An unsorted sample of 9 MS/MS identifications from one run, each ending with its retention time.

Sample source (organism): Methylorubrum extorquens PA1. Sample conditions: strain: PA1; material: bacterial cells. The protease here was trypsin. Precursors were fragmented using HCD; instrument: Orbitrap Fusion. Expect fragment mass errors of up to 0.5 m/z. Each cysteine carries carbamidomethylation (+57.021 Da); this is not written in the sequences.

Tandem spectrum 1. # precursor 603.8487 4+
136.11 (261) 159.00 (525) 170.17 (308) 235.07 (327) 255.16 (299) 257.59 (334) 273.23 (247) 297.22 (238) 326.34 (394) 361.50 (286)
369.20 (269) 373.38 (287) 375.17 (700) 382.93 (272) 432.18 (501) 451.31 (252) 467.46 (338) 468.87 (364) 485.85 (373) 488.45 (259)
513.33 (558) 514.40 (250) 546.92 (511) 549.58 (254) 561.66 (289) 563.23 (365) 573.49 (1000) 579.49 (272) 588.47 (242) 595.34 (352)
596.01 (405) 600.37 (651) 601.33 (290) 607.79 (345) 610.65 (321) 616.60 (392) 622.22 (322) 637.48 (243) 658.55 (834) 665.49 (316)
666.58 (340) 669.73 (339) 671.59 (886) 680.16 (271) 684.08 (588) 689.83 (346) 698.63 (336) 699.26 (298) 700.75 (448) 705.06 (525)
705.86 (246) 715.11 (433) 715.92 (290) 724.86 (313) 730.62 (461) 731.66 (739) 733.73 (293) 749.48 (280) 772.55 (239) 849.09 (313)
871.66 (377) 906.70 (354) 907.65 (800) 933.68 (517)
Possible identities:
- RVHADGLLAPDIGLITVASPLAGR (secure)
Interpreted peaks: 467.46 = b9++, 513.33 = y5, 514.40 = y5 M+1, 549.58 = y11++, 573.49 = b11++, 579.49 = b5, 600.37 = y6, 601.33 = y6 M+1, 658.55 = b13++, 671.59 = y7, 715.11 = b14++, 749.48 = b7, 871.66 = y9, 933.68 = b9
Retention time: 84.6 min

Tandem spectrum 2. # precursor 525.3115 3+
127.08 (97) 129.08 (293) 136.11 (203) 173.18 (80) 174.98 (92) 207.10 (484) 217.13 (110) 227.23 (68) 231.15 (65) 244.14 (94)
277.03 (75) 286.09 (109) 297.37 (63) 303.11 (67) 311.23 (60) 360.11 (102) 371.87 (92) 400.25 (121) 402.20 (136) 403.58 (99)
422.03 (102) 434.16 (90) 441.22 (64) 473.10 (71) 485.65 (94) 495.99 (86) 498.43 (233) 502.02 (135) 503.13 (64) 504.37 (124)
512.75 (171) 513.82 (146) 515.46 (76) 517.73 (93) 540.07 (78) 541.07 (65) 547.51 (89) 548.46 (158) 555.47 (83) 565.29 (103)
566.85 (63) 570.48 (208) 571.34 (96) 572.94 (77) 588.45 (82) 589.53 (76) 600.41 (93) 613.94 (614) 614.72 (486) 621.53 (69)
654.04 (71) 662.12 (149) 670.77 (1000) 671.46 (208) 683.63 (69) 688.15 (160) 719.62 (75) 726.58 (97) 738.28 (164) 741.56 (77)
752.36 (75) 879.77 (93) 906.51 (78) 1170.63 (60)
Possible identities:
- AYLSGLNIIGLQRR (secure)
Interpreted peaks: 136.11 = immonium Y, 174.98 = y1, 207.10 = a2, 217.13 = b2-H2O, 286.09 = y7+++, 360.11 = b7++, 371.87 = y6++, 441.22 = y3-H2O, 485.65 = y8++, 502.02 = b10++ or y13+++, 570.48 = y10++, 613.94 = y11++, 670.77 = y12++
Retention time: 69.1 min

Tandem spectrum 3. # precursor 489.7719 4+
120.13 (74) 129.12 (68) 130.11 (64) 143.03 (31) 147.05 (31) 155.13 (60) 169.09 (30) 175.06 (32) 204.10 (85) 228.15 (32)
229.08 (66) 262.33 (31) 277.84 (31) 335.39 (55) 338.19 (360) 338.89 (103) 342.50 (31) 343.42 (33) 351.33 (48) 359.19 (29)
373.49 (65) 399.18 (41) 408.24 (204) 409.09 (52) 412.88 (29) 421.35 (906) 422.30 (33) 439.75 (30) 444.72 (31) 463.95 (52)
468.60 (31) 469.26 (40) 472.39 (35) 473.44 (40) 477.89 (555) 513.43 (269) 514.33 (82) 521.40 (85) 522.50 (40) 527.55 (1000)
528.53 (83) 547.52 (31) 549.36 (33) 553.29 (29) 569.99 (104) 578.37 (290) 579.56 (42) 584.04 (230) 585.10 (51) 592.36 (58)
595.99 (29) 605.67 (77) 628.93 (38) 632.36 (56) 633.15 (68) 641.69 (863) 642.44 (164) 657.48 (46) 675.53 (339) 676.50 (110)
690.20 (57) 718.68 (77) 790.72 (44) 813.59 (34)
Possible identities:
- RAGIRDGDIVLDPGIGFGK (secure)
Interpreted peaks: 120.13 = immonium F, 147.05 = y1, 204.10 = y2, 228.15 = b2, 338.19 = y7++, 351.33 = y3, 408.24 = y4, 409.09 = y4 M+1, 421.35 = b8++, 477.89 = b9++, 521.40 = y5, 522.50 = y5 M+1, 527.55 = b10++, 578.37 = y6, 579.56 = y6 M+1, 584.04 = b11++, 641.69 = b12++, 675.53 = y7, 676.50 = y7 M+1
Retention time: 61.6 min

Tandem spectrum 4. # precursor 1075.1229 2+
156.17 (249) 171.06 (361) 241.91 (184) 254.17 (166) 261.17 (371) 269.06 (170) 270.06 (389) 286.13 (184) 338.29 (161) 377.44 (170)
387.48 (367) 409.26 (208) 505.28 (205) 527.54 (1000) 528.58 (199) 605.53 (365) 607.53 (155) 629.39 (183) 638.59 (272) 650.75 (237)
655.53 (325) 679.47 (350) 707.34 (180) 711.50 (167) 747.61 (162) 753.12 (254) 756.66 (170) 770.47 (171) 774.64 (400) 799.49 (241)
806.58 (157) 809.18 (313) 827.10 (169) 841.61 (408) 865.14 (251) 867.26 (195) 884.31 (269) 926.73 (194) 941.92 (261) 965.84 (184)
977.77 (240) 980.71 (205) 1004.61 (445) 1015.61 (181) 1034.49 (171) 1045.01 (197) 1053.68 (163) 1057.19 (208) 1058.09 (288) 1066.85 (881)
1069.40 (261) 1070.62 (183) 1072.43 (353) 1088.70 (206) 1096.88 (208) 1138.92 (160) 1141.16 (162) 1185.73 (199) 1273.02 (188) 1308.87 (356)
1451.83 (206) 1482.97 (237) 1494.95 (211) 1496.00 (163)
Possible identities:
- AVVIGLNKWDLVADQPGLLK (secure)
Interpreted peaks: 171.06 = b2, 270.06 = b3, 527.54 = y5, 528.58 = y5 M+1, 605.53 = b11++, 655.53 = y6, 770.47 = y7, 841.61 = y8, 884.31 = y16++, 1053.68 = y10, 1096.88 = b10, 1308.87 = b12, 1482.97 = y13, 1494.95 = b14, 1496.00 = b14 M+1
Retention time: 85.7 min

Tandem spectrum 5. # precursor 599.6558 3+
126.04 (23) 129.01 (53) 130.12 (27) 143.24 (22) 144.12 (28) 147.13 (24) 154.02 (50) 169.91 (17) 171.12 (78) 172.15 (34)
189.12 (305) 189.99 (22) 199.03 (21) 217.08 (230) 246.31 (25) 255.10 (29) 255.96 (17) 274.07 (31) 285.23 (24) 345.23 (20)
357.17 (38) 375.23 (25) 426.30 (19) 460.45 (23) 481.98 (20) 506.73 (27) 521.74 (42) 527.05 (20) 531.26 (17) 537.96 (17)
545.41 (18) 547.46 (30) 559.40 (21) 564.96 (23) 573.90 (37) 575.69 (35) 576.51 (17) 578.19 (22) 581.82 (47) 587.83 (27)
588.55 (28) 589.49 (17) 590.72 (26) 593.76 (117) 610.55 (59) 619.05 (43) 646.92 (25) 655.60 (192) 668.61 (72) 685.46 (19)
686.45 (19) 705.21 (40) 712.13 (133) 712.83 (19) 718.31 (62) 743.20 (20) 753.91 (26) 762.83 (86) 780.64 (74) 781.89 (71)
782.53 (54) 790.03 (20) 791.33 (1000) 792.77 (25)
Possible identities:
- SEGTIDTGQKGIAGHVVK (secure)
Interpreted peaks: 147.13 = y1, 189.12 = a2, 217.08 = b2, 274.07 = b3, 357.17 = b4-H2O, 375.23 = b4, 547.46 = y11++, 593.76 = precursor-H2O+++, 610.55 = y6, 655.60 = y13++, 712.13 = y14++, 762.83 = y15++, 780.64 = y8, 791.33 = y16++
Retention time: 27.5 min

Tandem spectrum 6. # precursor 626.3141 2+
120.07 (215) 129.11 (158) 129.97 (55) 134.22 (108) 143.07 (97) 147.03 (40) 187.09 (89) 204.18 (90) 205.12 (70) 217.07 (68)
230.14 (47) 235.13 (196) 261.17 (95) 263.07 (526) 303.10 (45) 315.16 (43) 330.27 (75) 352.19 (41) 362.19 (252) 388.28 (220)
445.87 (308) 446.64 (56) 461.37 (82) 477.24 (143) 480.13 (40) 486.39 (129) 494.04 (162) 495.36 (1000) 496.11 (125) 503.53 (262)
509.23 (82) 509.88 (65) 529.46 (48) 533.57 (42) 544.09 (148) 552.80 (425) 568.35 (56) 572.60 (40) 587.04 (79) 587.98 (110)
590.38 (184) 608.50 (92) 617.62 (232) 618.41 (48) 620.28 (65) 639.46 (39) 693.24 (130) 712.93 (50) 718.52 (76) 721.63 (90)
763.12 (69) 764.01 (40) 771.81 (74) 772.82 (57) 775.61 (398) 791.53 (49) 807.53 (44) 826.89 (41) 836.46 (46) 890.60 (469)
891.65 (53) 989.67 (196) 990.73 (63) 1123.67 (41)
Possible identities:
- FDVDGKEVTGGK (secure)
Interpreted peaks: 129.11 = y1-H2O, 147.03 = y1, 187.09 = y2-NH3, 204.18 = y2, 235.13 = a2, 261.17 = y3, 263.07 = b2, 362.19 = b3 or y4, 388.28 = y8++, 445.87 = y9++ or b8++, 461.37 = y5, 477.24 = b4, 486.39 = y10-H2O++, 495.36 = y10++, 552.80 = y11++, 590.38 = y6, 617.62 = precursor-H2O++, 718.52 = y7, 775.61 = y8, 791.53 = b7, 890.60 = y9, 891.65 = y9 M+1, 989.67 = y10, 990.73 = y10 M+1
Retention time: 32.8 min

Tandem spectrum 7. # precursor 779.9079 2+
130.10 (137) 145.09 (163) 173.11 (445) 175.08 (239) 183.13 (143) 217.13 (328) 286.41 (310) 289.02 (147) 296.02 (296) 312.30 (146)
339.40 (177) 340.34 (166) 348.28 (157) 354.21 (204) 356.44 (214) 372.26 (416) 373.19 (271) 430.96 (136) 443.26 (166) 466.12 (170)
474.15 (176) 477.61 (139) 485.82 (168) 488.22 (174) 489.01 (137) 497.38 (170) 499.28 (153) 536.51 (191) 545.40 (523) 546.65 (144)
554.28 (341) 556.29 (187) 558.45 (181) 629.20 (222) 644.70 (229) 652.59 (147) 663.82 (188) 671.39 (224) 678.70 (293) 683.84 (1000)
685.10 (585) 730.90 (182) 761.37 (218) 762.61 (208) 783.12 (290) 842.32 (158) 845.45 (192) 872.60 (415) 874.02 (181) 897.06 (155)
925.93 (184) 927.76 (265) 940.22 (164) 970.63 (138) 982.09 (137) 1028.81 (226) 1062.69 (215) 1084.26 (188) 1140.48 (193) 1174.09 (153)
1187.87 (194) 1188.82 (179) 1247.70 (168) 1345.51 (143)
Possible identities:
- TAQASLDDLVAAVER (secure)
Interpreted peaks: 145.09 = a2, 173.11 = b2, 175.08 = y1, 354.21 = b4-H2O, 372.26 = b4, 474.15 = y4, 545.40 = y5, 554.28 = b6-H2O, 644.70 = y6, 685.10 = y13-H2O++, 872.60 = y8, 970.63 = y9-NH3, 1187.87 = y11, 1188.82 = y11 M+1
Retention time: 83.4 min

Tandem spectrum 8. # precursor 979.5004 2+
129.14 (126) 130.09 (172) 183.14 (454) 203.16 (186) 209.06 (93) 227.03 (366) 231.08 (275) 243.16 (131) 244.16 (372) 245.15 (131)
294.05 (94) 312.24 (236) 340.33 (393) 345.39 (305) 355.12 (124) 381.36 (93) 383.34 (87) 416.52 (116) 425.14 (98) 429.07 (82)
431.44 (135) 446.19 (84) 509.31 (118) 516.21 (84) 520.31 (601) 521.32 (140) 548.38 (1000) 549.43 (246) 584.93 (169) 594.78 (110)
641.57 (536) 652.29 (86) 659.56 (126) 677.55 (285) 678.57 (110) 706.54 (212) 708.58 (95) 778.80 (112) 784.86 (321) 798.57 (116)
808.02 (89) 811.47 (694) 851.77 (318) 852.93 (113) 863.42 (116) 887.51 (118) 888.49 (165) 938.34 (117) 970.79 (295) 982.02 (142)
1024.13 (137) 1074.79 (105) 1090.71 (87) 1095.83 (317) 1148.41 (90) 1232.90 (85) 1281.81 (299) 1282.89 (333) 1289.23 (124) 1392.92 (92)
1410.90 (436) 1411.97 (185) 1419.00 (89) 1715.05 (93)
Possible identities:
- (pyro)-QPEPIEWDEPLPAKTPK (secure)
Interpreted peaks: 129.14 = y1-H2O, 209.06 = b2, 244.16 = y2, 345.39 = y3, 548.38 = b5, 549.43 = b5 M+1, 641.57 = y6, 659.56 = b6-H2O, 677.55 = b6, 678.57 = b6 M+1, 851.77 = y8, 852.93 = y8 M+1, 863.42 = b7, 970.79 = precursor-H2O++, 1090.71 = b9-NH3, 1095.83 = y10, 1281.81 = y11, 1392.92 = y12-H2O, 1410.90 = y12, 1411.97 = y12 M+1, 1715.05 = b15
Retention time: 74.6 min

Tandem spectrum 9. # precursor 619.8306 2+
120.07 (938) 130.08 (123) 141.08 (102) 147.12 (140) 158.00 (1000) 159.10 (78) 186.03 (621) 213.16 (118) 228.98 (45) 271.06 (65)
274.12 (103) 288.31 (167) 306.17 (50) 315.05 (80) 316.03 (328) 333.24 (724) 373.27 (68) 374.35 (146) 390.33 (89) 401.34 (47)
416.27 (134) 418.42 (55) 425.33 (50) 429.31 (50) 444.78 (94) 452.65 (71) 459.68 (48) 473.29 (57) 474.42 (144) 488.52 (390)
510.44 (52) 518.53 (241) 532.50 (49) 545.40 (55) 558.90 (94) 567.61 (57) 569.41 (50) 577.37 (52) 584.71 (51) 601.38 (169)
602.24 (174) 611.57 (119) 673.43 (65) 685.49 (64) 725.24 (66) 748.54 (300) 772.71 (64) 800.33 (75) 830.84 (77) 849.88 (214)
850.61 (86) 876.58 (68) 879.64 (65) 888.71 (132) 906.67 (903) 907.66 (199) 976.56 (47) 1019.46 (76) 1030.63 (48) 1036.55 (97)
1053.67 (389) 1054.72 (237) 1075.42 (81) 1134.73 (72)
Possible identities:
- NAFGTFLNGAVK (secure)
Interpreted peaks: 120.07 = immonium F, 130.08 = y1-NH3, 147.12 = y1, 158.00 = a2, 186.03 = b2, 315.05 = b3-H2O, 333.24 = b3, 373.27 = b4-NH3, 374.35 = y4, 390.33 = b4, 425.33 = y8++, 473.29 = b5-H2O, 474.42 = b5-NH3, 488.52 = y5, 518.53 = y10-H2O++, 601.38 = y6, 748.54 = y7, 888.71 = y9-H2O, 906.67 = y9, 907.66 = y9 M+1, 976.56 = b10-NH3, 1036.55 = y10-NH3, 1053.67 = y10, 1054.72 = y10 M+1
Retention time: 68.1 min